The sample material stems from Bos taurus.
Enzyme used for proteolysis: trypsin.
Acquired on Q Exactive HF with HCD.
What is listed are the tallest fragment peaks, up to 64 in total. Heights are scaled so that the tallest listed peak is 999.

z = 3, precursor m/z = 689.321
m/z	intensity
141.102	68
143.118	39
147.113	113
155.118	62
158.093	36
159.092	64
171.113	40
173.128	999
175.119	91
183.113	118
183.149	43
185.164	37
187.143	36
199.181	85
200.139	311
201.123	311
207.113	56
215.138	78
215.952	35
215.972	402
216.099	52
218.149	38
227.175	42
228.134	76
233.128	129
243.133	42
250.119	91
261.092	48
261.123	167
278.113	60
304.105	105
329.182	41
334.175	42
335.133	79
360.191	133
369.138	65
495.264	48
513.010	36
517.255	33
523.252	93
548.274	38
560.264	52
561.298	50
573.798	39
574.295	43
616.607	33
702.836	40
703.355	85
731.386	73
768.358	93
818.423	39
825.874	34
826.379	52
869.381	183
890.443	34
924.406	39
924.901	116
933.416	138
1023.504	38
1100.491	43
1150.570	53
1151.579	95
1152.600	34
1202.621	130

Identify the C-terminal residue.
Arginine (R)

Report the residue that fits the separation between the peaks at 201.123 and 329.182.
A gap of 128.059 fits glutamine (Q), residue mass 128.059.

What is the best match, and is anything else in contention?
SLQSDMEELAERESQASR
Chance of being right: 99%

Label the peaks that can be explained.
a2 (173.128), b2 (201.123), y15++ (869.381), y16++ (933.416), b2-H2O (183.113), y16-NH3++ (924.901), y13++ (768.358), y1 (175.119), y14++ 13C (826.379), y10++ 13C (574.295), b3 (329.182), y12++ (702.836), y16-H2O++ (924.406), y10++ (573.798), y5 (548.274), y1-NH3 (158.093), y14++ (825.874), y9++ (517.255)

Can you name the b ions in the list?
b2 and b3.

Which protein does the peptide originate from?
Laminin subunit alpha-4 (LAMA4, A0A3Q1N9E9), residues 348 to 365.